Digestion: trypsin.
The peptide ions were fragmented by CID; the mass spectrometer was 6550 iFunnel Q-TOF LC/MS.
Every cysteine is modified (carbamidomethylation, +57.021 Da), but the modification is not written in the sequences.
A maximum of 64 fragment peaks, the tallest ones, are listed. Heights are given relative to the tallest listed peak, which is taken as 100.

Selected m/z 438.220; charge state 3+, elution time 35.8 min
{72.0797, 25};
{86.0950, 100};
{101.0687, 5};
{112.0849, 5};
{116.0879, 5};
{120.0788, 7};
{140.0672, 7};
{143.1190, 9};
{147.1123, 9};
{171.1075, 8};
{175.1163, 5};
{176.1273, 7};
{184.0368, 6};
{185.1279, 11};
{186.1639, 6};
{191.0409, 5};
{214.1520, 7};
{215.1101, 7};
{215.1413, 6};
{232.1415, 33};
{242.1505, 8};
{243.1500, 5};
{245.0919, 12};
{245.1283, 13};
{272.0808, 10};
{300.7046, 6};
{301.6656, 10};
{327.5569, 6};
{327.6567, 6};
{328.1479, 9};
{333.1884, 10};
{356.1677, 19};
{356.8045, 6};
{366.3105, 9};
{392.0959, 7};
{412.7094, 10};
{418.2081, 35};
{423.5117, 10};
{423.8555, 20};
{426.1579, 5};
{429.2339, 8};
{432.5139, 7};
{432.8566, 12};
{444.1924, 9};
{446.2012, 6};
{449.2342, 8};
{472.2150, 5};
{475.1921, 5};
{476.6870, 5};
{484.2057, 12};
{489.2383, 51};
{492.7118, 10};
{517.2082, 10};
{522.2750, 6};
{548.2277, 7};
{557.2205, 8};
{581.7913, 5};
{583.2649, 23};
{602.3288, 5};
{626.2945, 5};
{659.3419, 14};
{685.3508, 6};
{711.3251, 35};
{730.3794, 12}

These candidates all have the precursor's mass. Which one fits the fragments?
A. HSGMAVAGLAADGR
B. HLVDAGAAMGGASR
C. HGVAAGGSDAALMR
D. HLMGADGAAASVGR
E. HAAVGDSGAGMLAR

Answer: A (HSGMAVAGLAADGR).

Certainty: near certain, 99%
Peak assignments: y(1)+ at 175.1163, y(2)+ at 232.1415, y(4)+ at 418.2081, y(5)+ at 489.2383, y(5)++ at 245.1283, y(6)+ at 602.3288, y(6)++ at 301.6656, y(7)+ at 659.3419, y(8)+ at 730.3794, b(5)+ at 484.2057, b(6)+ at 583.2649, b(7)++ at 327.6567, b(8)+ at 711.3251, b(8)++ at 356.1677, b(9)++ at 412.7094, y(2)-NH3+ at 215.1101, y(5)-NH3+ at 472.2150, int LA at 185.1279, int AVA at 242.1505, immonium V at 72.0797, immonium L/I at 86.0950